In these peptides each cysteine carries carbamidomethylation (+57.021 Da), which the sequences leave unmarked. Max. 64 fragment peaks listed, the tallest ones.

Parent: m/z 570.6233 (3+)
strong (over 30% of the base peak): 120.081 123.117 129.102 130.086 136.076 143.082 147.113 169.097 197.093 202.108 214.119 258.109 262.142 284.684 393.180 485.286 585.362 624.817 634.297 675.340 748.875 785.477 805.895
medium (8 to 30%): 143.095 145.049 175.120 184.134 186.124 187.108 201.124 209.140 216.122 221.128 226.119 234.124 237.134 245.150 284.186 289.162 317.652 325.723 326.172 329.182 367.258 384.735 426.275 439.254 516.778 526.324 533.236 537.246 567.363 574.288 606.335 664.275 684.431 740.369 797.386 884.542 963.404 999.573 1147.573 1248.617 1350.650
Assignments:
147.113  y1
262.142  y2
393.180  y3
197.093  y3^2
516.778  y8^2
1147.573  y9
574.288  y9^2
1248.617  y10
624.817  y10^2
675.340  y11^2
748.875  y12^2
805.895  y13^2
214.119  b2
129.102  y1-H2O
130.086  y1-NH3
740.369  y12-NH3^2
797.386  y13-NH3^2
186.124  a2
120.081  imm. F
Top hit: VNFTTDQLREIMDK
Probability: 99%
Chemical formula: C73H120N20O25S; Bonds covered: 9 of 13; Protein's organism: Ectocarpus siliculosus; Observed mass: 1708.848 Da; Order not fixed by the main ion series: Q7-I11

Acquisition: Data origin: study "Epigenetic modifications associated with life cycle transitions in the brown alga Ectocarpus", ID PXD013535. The sample was sourced from Ectocarpus siliculosus. Conditions of this sample: strain: Ec32; material: histones from isolated nuclei; extract: acid-extracted histones, SDS-PAGE gel band, protease digest. The protease here was trypsin. The mass spectrometer used was Q Exactive HF-X, with HCD as the fragmentation method.